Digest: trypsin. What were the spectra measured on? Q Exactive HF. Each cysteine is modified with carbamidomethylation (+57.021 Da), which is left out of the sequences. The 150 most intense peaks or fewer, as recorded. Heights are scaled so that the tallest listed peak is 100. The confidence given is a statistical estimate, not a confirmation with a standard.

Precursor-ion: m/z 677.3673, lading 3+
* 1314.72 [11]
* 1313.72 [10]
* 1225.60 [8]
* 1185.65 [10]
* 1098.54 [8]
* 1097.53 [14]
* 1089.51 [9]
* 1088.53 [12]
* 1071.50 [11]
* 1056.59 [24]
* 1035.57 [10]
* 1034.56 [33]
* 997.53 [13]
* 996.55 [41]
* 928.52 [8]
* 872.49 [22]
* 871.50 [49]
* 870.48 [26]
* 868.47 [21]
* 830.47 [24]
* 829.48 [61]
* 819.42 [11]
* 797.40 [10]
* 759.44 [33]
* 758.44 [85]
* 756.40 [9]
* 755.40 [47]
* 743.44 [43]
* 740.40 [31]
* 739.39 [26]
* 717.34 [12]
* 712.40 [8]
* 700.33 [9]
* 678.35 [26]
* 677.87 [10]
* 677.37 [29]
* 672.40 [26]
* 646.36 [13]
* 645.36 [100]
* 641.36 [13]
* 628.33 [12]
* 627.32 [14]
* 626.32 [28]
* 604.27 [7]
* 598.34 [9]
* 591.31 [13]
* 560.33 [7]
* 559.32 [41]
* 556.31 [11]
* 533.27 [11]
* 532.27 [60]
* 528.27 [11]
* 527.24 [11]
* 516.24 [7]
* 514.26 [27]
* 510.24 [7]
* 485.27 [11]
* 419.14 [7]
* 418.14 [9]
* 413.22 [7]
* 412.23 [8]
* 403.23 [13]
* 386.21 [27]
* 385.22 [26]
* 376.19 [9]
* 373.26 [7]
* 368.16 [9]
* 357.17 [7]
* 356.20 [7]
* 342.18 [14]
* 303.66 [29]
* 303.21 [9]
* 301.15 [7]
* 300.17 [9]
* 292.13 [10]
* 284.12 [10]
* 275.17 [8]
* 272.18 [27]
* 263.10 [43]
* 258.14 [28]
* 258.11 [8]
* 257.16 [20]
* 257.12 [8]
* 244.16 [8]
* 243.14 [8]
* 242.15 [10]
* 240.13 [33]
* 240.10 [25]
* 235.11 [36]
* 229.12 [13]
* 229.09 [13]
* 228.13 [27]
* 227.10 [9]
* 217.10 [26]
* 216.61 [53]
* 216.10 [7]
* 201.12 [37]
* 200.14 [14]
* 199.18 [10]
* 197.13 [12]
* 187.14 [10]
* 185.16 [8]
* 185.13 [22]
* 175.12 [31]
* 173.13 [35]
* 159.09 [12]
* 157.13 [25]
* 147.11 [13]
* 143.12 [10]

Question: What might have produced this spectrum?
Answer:
  FDLNNIKENLAIIEQQK (99%)

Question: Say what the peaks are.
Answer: 645.36 y(5)+, 758.44 y(6)+, 829.48 y(7)+, 532.27 y(4)+, 263.10 b(2)+, 235.11 a(2)+, 759.44 y(6)+ M+1, 677.37 precursor+++, 258.14 y(2)-NH3+, 514.26 y(4)-H2O+, 386.21 y(3)-NH3+, 385.22 y(3)-H2O+, 1056.59 y(9)+, 257.16 y(2)-H2O+, 342.18 int(LNN), 646.36 y(5)+ M+1, 403.23 y(3)+, 147.11 y(1)+, 628.33 y(5)-NH3+, 717.34 b(6)+, 1088.53 b(9)+, 1314.72 y(11)+ M+1, 533.27 y(4)+ M+1, 485.27 int(NIKE), 1071.50 b(9)-NH3+, 1185.65 y(10)+, 1313.72 y(11)+, 376.19 b(3)+, 700.33 b(6)-NH3+, 275.17 y(2)+, 604.27 b(5)+

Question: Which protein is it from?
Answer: Chemotaxis protein (IGS65_005815, A0AAX1K173), residues 42 to 58.

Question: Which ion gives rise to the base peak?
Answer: m/z 645.36 is y(5)+: the last 5 residues (IEQQK), charge 1+.

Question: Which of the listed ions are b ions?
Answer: b2, b3, b5, b6 and b9.

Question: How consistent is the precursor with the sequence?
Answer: The computed m/z is 677.3687; the error is therefore -2.1 ppm.